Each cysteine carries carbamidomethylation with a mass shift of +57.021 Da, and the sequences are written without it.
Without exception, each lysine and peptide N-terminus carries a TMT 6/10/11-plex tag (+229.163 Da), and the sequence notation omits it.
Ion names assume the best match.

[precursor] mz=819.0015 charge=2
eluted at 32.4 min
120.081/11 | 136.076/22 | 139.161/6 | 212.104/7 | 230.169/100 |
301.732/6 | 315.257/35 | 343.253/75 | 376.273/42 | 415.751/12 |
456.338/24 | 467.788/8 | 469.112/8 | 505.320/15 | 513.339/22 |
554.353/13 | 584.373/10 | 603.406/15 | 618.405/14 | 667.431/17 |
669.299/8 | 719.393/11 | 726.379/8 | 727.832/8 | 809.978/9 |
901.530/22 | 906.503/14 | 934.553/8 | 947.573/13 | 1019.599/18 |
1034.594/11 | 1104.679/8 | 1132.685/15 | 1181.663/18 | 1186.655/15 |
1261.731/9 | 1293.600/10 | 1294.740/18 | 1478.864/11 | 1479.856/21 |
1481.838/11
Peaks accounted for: 230.169 whole tag; 343.253 b1; 376.273 y1; 315.257 a1; 456.338 b2; 1019.599 b7; 1294.740 y9; 1181.663 y8; 1132.685 b8; 603.406 b3; 505.320 y2; 618.405 y3; 906.503 b6; 947.573 y6; 120.081 Imm-F; 1034.594 y7; 1261.731 b9
Putative peptide: ILFSESLIEK
Match confidence: 0.99
Next best: none in contention
Modified residues: only the fixed ones
Formula: C71[13C]8H131N13[15N]2O21
Calculated monoisotopic mass: 1635.9853 Da
Mass error: +1.9 ppm
Intensity explained: 62%
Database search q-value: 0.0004
Source protein: ERO1-like protein alpha (ERO1A, A0A8V0YY13)
Organism: Gallus gallus
Order taken from the database: E5-S6
Probably mixed in: IPNIYAIGDVVAGPM[Oxidation]LAHK [z=3] - 513.339 y2; 554.353 b3; 584.373 y3; 667.431 b4; 901.530 b6

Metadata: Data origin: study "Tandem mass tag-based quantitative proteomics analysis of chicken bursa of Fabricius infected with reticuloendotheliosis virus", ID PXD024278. The sample analysed here came from Gallus gallus. Conditions of this sample: strain: specific-pathogen-free chicken; material: bursa of Fabricius; fraction: 5. Digestion was done with trypsin. For these measurements the instrument was Q Exactive Plus and fragmentation was done by HCD.